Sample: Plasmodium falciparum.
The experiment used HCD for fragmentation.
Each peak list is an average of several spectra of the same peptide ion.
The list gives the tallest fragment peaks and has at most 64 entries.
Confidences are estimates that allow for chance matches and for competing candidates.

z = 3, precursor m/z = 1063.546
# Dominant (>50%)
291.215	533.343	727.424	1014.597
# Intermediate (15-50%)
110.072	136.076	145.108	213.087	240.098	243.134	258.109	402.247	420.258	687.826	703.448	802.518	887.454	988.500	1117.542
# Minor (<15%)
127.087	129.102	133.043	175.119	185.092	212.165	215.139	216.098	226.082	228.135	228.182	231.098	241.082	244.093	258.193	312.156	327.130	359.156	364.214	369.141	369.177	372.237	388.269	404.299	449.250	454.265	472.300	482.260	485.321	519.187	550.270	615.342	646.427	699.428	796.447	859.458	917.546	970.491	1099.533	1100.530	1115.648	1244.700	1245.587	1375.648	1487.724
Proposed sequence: [+144.1021]-LNQNLC[+57.0215]TEQEILENTETPDVGILEK[+144.1021] [firm]
Modified residues: an iTRAQ 4-plex tag on the N-terminus, carbamidomethylation on C6 and an iTRAQ 4-plex tag on K25; Theoretical neutral mass: 3187.6162 Da; Intensity explained: 77%; Residues whose order the peaks leave open: Q3-L5, Q9-I11, L12-E16
Peak identities: 133.043 -> imm(C(cam)), 145.108 -> intact tag, 185.092 -> internal PD-CO, 213.087 -> internal PD, 215.139 -> internal EI-CO, 216.098 -> internal NT, 226.082 -> internal EN-H2O, 228.135 -> internal NL, 231.098 -> internal TE, 240.098 -> internal EQ-H2O, 243.134 -> internal EI, 244.093 -> internal EN, 258.109 -> internal EQ, 258.193 -> b_1+, 291.215 -> y_1+, 312.156 -> internal PDV, 359.156 -> internal TEQ, 369.177 -> internal PDVG, 372.237 -> b_2+, 402.247 -> y_2-H2O+, 420.258 -> y_2+, 472.300 -> a_3+, 482.260 -> internal PDVGI, 519.187 -> internal C[+57.0215]TEQ, 533.343 -> y_3+, 646.427 -> y_4+, 699.428 -> a_5+, 703.448 -> y_5+, 727.424 -> b_5+, 802.518 -> y_6+, 859.458 -> a_6+, 887.454 -> b_6+, 917.546 -> y_7+, 970.491 -> b_7-H2O+, 988.500 -> b_7+, 1014.597 -> y_8+, 1099.533 -> b_8-H2O+, 1100.530 -> b_8-H2O+ isotope, 1115.648 -> y_9+, 1117.542 -> b_8+, 1487.724 -> b_11+